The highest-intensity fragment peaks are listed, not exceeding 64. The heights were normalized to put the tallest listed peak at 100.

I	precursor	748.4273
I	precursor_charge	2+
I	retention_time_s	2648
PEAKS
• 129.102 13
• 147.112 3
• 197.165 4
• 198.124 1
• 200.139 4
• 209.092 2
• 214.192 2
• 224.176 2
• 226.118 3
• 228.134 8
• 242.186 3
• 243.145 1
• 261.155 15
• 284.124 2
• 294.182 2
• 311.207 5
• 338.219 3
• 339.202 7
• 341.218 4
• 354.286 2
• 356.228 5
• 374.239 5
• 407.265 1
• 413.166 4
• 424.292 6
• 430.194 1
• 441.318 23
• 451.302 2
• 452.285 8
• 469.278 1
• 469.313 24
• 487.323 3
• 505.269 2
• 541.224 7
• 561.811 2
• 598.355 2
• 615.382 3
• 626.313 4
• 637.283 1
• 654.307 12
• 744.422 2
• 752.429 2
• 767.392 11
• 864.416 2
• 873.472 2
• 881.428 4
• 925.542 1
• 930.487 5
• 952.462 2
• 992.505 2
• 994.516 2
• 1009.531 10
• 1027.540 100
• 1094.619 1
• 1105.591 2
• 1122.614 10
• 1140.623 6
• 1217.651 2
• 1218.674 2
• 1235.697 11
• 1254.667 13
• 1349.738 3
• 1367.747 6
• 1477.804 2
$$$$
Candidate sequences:
  KLNIPGEEQLINK | 0.99
Modified residues: none; Precursor mass error: -0.4 ppm; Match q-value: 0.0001; Protein: Alkyl hydroperoxide reductase subunit F (ahpF, P66012); Protein positions: 318-330; Precursor neutral mass: 1494.840 Da
Peak assignments: 129.102: y1-H2O, 147.112: y1, 200.139: int LN-CO, 214.192: a2, 224.176: b2-H2O, 228.134: int LN, 242.186: b2, 243.145: y2-H2O, 261.155: y2, 284.124: int PGE, 338.219: b3-H2O, 339.202: b3-NH3, 341.218: int LNI, 356.228: b3, 374.239: y3, 413.166: int PGEE, 441.318: a4, 451.302: b4-H2O, 452.285: b4-NH3, 469.278: int QLIN, 469.313: b4, 487.323: y4, 505.269: b9++, 541.224: int PGEEQ, 561.811: b10++, 598.355: y5-NH3, 615.382: y5, 654.307: int PGEEQL, 744.422: y6, 752.429: b7, 873.472: y7, 930.487: y8, 992.505: b9-NH3, 1009.531: b9, 1027.540: y9, 1094.619: a10, 1105.591: b10-NH3, 1122.614: b10, 1140.623: y10, 1218.674: b11-NH3, 1235.697: b11, 1254.667: y11, 1349.738: b12, 1367.747: y12

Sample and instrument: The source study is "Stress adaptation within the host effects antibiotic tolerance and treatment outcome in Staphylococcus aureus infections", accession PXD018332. The sample comes from Staphylococcus aureus. The digesting enzyme was trypsin. The mass spectrometer was Q Exactive.